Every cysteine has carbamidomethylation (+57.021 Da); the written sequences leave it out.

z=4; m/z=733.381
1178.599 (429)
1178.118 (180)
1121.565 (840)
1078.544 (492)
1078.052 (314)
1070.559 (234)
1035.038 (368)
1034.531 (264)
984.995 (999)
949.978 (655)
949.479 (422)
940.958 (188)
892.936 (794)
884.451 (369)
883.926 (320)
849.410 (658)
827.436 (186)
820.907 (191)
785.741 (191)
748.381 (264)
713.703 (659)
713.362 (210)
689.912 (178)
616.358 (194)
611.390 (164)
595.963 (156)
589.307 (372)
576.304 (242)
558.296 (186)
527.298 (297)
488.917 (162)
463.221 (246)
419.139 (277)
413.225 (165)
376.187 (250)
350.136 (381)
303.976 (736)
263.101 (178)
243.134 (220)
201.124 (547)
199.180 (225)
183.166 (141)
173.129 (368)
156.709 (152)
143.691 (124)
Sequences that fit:
1) ISFDLLSSVALSGTNHEHDQPAHLTLK, 99%
Explained intensity: 64%
Backbone bonds with an ion: 13 of 26
Protein's organism: Danio rerio
Measured neutral mass: 2929.495 Da
Ion assignments: a2 (173.129) | b2 (201.124) | int. FD (263.101) | int. SFD (350.136) | int. FDL (376.187) | b4 (463.221) | b5-H2O (558.296) | b5 (576.304) | y5 (611.390) | y12++ (713.362) | y22+++ (785.741) | y14++ (820.907) | y15++ (849.410) | y16-H2O++ (883.926) | y16++ (892.936) | y17-NH3++ (940.958) | y17++ (949.479) | y17++ 13C (949.978) | y18++ (984.995) | y19++ (1034.531) | y19++ 13C (1035.038) | y20++ (1078.052) | y20++ 13C (1078.544) | y21++ (1121.565) | y22++ (1178.118)

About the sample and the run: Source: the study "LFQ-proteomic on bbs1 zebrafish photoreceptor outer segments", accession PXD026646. Organism: Danio rerio. Sample conditions: material: photoreceptor outer segments (retina); genotype: bbs1 knockout; time: adult, 5 months; extract: sucrose gradient enriched outer segments. Digestion of the proteins employed trypsin. Fragment spectra were generated by HCD and measured on Q Exactive HF.